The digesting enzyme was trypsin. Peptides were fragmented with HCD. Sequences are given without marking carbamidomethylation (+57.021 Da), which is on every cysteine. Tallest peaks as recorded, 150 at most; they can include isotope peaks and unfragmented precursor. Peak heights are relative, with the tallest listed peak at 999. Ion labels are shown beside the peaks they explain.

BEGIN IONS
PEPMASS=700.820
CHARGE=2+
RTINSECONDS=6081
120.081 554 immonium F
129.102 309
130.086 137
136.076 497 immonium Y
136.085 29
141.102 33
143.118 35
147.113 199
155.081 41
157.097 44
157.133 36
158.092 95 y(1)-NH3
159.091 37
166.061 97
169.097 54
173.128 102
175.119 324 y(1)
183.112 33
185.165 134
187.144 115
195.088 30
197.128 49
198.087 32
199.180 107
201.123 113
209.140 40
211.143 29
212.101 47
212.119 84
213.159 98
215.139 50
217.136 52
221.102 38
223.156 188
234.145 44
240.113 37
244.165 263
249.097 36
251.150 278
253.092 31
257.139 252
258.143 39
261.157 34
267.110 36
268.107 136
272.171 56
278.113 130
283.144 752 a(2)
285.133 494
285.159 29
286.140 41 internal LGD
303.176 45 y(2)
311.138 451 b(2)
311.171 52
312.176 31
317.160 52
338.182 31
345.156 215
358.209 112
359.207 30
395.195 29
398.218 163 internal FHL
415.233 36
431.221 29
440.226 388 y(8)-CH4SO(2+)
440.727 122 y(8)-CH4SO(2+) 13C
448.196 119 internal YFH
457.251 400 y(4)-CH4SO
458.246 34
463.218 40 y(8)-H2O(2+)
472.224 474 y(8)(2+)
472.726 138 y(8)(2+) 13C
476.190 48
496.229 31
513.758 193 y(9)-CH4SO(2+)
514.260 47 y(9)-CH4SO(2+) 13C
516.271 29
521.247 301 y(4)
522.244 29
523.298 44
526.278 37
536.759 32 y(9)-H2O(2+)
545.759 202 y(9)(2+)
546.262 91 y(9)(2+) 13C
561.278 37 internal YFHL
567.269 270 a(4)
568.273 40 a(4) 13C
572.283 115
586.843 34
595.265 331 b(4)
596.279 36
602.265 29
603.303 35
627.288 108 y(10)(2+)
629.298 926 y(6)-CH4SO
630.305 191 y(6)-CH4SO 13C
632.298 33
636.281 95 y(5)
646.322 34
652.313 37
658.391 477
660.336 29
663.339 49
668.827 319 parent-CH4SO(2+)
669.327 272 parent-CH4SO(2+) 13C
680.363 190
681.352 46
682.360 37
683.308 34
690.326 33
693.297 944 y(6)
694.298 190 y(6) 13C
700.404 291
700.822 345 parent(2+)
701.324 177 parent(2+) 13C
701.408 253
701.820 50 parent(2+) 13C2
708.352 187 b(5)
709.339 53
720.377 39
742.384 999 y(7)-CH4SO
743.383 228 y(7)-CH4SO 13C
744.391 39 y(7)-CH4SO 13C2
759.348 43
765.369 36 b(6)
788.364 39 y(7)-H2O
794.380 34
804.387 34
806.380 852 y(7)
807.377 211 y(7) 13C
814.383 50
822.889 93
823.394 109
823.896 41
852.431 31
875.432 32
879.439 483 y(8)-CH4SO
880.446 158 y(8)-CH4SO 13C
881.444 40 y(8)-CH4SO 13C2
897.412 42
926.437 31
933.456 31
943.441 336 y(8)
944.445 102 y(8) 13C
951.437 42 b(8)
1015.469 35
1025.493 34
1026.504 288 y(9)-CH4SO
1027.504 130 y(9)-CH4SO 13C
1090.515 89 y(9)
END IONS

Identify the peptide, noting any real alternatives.
FYFHLGDAM[Oxidation]QR - secure, 99%

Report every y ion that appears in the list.
y1, y2, y4, y5, y6, y7, y8, y9 and y10.

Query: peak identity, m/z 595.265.
The ion b(4) accounts for m/z 595.265: the first 4 residues (FYFH), charge 1+.

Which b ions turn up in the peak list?
b2, b4, b5, b6 and b8.